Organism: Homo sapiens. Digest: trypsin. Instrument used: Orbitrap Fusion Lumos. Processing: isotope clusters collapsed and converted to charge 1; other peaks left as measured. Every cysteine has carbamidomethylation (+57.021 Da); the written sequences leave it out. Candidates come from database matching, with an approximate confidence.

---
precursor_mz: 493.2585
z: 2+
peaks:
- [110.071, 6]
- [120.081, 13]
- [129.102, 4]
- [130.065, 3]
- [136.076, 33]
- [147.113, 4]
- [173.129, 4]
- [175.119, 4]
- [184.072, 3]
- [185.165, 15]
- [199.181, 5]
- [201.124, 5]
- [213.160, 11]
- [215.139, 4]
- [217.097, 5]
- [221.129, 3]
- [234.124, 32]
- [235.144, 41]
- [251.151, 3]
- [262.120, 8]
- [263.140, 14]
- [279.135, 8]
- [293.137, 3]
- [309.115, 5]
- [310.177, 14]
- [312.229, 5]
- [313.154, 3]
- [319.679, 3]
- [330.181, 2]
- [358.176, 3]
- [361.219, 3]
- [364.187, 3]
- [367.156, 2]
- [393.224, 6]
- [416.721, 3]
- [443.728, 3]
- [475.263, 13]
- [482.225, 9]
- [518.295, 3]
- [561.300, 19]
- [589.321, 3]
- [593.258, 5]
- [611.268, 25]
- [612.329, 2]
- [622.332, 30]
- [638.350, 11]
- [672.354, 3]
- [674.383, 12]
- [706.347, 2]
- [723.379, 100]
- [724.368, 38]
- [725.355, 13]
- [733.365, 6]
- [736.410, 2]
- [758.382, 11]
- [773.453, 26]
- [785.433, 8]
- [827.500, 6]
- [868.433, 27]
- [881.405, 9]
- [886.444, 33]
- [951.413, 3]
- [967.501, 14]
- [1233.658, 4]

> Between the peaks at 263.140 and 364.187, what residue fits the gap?
The spacing comes out at 101.047. That corresponds to threonine (T), residue mass 101.048.

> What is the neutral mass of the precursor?
984.502 Da = 2 × (m/z − 1.00728).

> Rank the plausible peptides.
VYTFNSVR
Confidence: firm

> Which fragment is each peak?
120.08 imm F; 136.08 imm Y; 175.12 y1; 234.12 internal-FN-28; 235.14 a2; 262.12 internal-FN; 263.14 b2; 361.22 y3; 364.19 b3; 443.73 y7(2+); 475.26 y4; 622.33 y5; 706.35 y6-17; 723.38 y6; 868.43 y7-18; 886.44 y7

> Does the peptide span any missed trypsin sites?
The peptide contains none.

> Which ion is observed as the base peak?
You are looking at y6 at m/z 723.379, which corresponds to the last 6 residues (TFNSVR), charge 1+.

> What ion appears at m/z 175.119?
The identity of the m/z 175.119 peak is y1: the last residue (R), charge 1+.